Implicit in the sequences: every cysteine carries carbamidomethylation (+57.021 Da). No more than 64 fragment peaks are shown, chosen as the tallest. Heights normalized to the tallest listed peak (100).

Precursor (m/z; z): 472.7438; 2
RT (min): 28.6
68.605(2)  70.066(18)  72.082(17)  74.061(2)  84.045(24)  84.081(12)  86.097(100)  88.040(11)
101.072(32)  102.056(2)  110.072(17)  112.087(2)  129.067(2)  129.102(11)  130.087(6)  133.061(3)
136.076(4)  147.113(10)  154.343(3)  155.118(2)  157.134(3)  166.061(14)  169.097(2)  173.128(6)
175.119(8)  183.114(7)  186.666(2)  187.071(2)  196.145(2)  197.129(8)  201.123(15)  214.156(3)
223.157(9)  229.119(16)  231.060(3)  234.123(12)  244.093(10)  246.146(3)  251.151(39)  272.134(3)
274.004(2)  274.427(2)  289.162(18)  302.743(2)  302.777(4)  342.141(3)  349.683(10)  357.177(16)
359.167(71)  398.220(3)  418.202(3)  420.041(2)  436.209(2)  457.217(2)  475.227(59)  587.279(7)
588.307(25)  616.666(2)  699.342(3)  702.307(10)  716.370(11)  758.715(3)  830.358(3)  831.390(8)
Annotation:
84.045: imm E-H2O
86.097: imm L/I
88.040: imm D
101.072: imm Q
102.056: imm E
112.087: imm R-NH3
175.119: y1
187.071: internal GE
201.123: a2
229.119: b2
244.093: internal DQ
272.134: y3-NH3
289.162: y3
349.683: y7-H2O++
357.177: b3
418.202: y4
457.217: y5-H2O
475.227: y5
588.307: y6
699.342: y7-NH3
716.370: y7
831.390: y8
Leading candidate: LDQIGEGGR (prob. 0.99)
Chemical formula: C38H65N13O15; Calculated monoisotopic mass: 943.4723 Da; Error: +0.8 ppm; Intensity explained: 53%; Measured neutral mass: 943.473 Da; Termini: one end was not made by the enzyme; Order not fixed by the main ion series: none

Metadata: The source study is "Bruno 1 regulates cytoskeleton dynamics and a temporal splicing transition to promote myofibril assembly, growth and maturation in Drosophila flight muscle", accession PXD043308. This sample is of Drosophila melanogaster origin. Recorded for this sample: material: flight muscle. The digest was prepared with trypsin. Measured on Q Exactive HF (HCD).